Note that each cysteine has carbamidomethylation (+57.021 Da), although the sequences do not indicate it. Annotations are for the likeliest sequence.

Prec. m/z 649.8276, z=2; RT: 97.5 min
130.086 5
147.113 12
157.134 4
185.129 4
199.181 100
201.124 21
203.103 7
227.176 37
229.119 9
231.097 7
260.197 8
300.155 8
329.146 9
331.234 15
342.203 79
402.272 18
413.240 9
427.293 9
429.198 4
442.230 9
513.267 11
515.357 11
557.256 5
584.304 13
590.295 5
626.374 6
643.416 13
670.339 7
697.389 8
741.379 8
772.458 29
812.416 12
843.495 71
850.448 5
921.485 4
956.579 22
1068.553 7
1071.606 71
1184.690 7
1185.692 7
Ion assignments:
y1-NH3	130.086
y1	147.113
a2	203.103
b2	231.097
y5	590.295
y7	850.448
y8	921.485
y9	1068.553
Candidate: TEFAFLWGAEK (90%)
Mods: none | Formula: C63H87N13O17 | Precursor error: +4.9 ppm | Explained intensity: 8% | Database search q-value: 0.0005 | Measured neutral mass: 1297.641 Da | Order not fixed by the main ion series: T1-E2, F5-L6, W7-E10
Apparently also in the isolation window: LLDIAEQLAAIK (2+, m/z 649.39): b2 227.176, y2 260.197, y3 331.234, b3 342.203, y4 402.272, y5 515.357, y6 643.416, y7 772.458, y8 843.495, y9 956.579, y10 1071.606, y11 1184.690

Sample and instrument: Sampled organism(s): Moorella thermoacetica ATCC 39073. Sample conditions: strain: ATCC 39073. Digestion: trypsin. Instrument used: Orbitrap Fusion Lumos. Fragmentation used: HCD.